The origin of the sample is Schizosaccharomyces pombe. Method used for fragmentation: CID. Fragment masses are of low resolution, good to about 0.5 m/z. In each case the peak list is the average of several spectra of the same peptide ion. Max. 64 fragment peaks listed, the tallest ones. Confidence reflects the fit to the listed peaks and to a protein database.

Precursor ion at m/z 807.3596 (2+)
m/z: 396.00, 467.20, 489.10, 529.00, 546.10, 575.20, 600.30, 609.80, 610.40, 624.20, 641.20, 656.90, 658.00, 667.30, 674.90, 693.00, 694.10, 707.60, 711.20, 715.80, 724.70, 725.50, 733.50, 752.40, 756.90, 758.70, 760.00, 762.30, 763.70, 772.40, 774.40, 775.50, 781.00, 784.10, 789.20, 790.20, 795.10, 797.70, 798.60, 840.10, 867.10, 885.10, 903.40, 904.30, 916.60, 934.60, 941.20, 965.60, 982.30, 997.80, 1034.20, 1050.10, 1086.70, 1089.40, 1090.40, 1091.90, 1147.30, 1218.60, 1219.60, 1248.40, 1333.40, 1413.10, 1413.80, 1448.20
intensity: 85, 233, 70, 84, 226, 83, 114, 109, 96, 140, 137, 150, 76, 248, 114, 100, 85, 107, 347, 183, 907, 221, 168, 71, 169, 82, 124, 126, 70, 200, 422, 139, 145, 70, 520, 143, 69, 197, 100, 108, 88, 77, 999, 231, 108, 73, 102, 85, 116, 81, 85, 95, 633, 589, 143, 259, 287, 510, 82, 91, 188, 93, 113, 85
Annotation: b8 at 903.40 | b12²⁺ at 724.70 | b9 at 1089.40 | b10 at 1218.60 | b7 at 774.40 | y5 at 711.20 | y9 at 1147.30 | b4 at 467.20 | b8 iso1 at 904.30 | b5-H2O at 546.10 | b11 at 1333.40 | b9 iso1 at 1090.40 | b7 iso1 at 775.50 | y6 at 840.10 | y3 at 396.00 | b10 iso1 at 1219.60 | y12²⁺ at 763.70
Best match: SIHEPPLEWEDDF
Confidence: high
PTMs: none | Protein's organism: Schizosaccharomyces pombe